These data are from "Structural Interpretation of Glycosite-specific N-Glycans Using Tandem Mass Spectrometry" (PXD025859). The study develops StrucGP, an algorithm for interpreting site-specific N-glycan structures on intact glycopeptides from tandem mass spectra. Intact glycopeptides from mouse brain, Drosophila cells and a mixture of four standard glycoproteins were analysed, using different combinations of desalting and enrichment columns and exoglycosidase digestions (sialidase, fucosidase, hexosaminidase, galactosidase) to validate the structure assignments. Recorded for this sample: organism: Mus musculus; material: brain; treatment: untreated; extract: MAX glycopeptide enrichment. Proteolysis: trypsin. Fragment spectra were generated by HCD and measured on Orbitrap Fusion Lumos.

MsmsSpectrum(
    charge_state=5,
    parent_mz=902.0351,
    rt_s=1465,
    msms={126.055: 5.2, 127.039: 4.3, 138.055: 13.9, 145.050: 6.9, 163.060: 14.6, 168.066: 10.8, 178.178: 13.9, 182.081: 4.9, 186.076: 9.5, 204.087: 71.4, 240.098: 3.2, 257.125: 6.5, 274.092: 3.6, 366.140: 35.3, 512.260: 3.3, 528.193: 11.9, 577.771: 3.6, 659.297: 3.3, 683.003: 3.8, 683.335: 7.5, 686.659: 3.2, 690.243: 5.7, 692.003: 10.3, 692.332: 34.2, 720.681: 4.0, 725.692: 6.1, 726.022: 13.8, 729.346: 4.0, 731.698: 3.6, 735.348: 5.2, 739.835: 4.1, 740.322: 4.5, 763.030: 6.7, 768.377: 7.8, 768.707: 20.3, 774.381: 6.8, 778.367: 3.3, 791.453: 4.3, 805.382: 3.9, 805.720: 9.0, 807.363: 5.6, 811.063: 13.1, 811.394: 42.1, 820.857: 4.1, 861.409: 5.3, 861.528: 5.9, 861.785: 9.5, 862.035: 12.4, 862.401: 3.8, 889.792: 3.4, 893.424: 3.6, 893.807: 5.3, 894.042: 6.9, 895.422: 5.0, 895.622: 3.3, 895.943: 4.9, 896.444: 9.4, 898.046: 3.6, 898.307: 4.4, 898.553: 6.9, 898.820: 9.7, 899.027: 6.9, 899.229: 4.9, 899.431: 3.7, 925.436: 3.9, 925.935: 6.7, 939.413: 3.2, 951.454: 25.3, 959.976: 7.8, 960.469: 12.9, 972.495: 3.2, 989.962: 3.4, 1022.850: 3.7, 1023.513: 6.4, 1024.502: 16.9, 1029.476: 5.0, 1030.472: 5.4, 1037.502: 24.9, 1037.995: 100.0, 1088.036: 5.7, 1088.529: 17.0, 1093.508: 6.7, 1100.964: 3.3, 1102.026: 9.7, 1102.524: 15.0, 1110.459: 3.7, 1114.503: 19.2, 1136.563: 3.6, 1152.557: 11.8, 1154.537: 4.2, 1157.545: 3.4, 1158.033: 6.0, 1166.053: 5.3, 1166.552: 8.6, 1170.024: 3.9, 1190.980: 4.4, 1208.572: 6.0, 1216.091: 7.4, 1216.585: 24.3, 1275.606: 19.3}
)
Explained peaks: none made
Shortlist: unidentified
Neutral mass: 4505.139 Da